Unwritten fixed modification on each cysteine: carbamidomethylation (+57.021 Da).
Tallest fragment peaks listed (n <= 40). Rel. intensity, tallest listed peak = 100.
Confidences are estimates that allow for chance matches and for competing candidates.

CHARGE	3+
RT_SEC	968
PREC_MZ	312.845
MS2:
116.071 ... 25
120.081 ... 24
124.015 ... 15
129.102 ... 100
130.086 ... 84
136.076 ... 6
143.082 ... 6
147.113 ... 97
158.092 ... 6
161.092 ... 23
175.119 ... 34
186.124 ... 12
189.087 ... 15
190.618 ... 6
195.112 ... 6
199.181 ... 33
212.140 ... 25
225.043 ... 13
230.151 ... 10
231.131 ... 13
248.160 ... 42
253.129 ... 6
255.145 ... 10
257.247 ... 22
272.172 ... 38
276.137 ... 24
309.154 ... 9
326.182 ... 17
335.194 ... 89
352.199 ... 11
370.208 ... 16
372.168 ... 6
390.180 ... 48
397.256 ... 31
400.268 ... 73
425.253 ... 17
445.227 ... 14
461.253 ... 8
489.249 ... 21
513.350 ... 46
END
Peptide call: M(+15.99)KNVISTK
ID confidence: near certain, 99%
Monoisotopic mass: 935.5110 Da
Bonds covered: 6 of 7
Source protein: Ketoacid-binding protein (yjgF, A0A0B7GPA7)
Residues: 1-8
Assignments: 129.10 [y(1)-H2O+]; 147.11 [y(1)+]; 335.19 [y(3)+]; 130.09 [y(1)-NH3+]; 390.18 [b(3)+]; 248.16 [y(2)+]; 212.14 [b(2)-CH4SO+]; 116.07 [y(2)-NH3++]; 276.14 [b(2)+]; 161.09 [internal-ST-CO]; 489.25 [b(4)+]; 326.18 [b(3)-CH4SO+]; 425.25 [b(4)-CH4SO+]; 189.09 [internal-ST]; 230.15 [y(2)-H2O+]; 461.25 [a(4)+]; 372.17 [b(3)-H2O+]

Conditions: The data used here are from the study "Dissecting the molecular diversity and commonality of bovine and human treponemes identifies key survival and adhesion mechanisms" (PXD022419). Sample details: material: cell pellet. For digestion, trypsin was used. Tandem mass spectra were obtained on Q Exactive.